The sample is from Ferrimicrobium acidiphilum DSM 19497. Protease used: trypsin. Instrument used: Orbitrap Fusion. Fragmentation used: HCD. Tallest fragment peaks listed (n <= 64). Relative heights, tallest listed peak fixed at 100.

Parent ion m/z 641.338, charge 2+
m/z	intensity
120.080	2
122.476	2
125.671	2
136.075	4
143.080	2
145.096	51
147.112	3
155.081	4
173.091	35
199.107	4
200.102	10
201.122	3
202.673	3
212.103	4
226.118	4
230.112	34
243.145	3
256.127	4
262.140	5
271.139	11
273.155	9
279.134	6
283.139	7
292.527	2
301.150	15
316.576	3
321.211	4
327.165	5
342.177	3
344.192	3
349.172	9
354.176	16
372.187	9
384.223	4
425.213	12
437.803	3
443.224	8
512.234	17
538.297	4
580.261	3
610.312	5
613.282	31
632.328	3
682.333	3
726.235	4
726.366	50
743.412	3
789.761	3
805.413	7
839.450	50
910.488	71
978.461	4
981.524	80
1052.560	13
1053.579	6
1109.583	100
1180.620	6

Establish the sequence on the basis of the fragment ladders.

The precursor's neutral mass is 1280.661 Da, given m/z 641.338 and charge 2+.

Start at 19.018 (water plus a proton) and follow the y series from the C-terminus:
y1 147.112: +128.094 = K
y2 262.140: +115.028 = D
y3 349.172: +87.032 = S
y4 512.234: +163.062 = Y
y5 613.282: +101.048 = T
y6 726.366: +113.084 = L/I
y7 839.450: +113.084 = L/I
y8 910.488: +71.038 = A
y9 981.524: +71.036 = A
y10 1052.560: +71.036 = A
y11 1109.583: +57.023 = G
y12 1180.620: +71.037 = A
Mass difference, last y ion to MH+: 101.05 = T

Starting from a proton (1.007), the b series reads from the N-terminus:
b2 173.091: +172.084 = a gap (could be A + T, in either order)
b3 230.112: +57.021 = G
b4 301.150: +71.038 = A
b5 372.187: +71.037 = A
b6 443.224: +71.037 = A

The peptide TAGAAAILTYSDK is the match, with a theoretical mass of 1280.661 Da. The steps do not tell L from I, so the letters chosen there are not shown by the ladders.

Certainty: 0.99
Marked peaks:
- 136.08: immonium Y
- 143.08: int(AA)
- 145.10: a2
- 147.11: y1
- 155.08: b2-H2O
- 173.09: b2
- 200.10: int(AGA)
- 212.10: b3-H2O
- 230.11: b3
- 262.14: y2
- 271.14: int(AGAA)
- 273.16: a4
- 283.14: b4-H2O
- 301.15: b4
- 344.19: a5
- 349.17: y3
- 354.18: b5-H2O
- 372.19: b5
- 425.21: b6-H2O
- 443.22: b6
- 512.23: y4
- 538.30: b7-H2O
- 613.28: y5
- 632.33: prec-H2O++
- 726.37: y6
- 839.45: y7
- 910.49: y8
- 981.52: y9
- 1052.56: y10
- 1109.58: y11
- 1180.62: y12